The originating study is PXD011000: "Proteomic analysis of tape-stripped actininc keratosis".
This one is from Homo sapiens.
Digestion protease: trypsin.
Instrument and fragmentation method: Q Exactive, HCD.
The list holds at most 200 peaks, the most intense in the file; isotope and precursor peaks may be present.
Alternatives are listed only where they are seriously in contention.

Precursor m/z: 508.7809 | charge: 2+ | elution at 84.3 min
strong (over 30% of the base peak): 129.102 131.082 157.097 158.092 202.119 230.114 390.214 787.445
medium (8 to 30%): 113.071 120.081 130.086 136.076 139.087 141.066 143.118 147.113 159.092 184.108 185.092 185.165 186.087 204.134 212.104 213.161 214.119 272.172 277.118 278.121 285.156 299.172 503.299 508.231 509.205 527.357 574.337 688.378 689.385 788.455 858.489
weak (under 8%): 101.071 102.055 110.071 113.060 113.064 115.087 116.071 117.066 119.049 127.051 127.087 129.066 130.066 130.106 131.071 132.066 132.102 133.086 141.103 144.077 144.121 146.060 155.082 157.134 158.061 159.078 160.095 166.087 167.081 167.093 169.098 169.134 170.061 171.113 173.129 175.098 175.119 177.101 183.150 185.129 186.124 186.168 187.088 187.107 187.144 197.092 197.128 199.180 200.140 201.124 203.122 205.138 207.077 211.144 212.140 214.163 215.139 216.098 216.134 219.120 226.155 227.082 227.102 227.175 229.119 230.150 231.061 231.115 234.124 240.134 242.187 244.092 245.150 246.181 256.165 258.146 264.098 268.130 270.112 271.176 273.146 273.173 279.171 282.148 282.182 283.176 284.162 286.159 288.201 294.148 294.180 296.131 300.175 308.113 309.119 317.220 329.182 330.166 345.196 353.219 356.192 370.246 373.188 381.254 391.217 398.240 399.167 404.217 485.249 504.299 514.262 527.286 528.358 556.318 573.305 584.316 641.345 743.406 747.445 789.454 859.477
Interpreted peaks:
147.113: y1
204.134: y2
390.214: y3
503.299: y4
574.337: y5
688.378: y6
787.445: y7
858.489: y8
159.078: b1
230.114: b2
329.182: b3
514.262: b5
129.102: y1-18
130.086: y1-17
186.124: y2-18
187.107: y2-17
373.188: y3-17
212.104: b2-18
131.082: a1
202.119: a2
143.118: int. AV-28
157.134: int. AL-28
158.092: int. NA-28
171.113: int. AV
185.129: int. AL
186.087: int. NA
214.119: int. VN
285.156: int. AVN
299.172: int. NAL
356.192: int. AVNA
398.240: int. VNAL
485.249: int. NALW
159.092: imm. W
130.106: y1-18 13C
144.121: int. AV-28 13C
160.095: imm. W 13C
187.088: int. NA 13C
203.122: a2 13C
205.138: y2 13C
231.115: b2 13C
286.159: int. AVN 13C
300.175: int. NAL 13C
391.217: y3 13C
504.299: y4 13C
689.385: y6 13C
788.455: y7 13C
789.454: y7 13C2
Putative IDs:
1. [Carbamidomethyl]-TAVNALWGK	85%
Modified residues: carbamidomethylation on the N-terminus
Mass error: +2.1 ppm
Explained intensity: 57%
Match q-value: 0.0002
Protein match: Hemoglobin subunit delta (HBD, P02042)
Species: Homo sapiens
Precursor neutral mass: 1015.547 Da
Order not fixed by the main ion series: none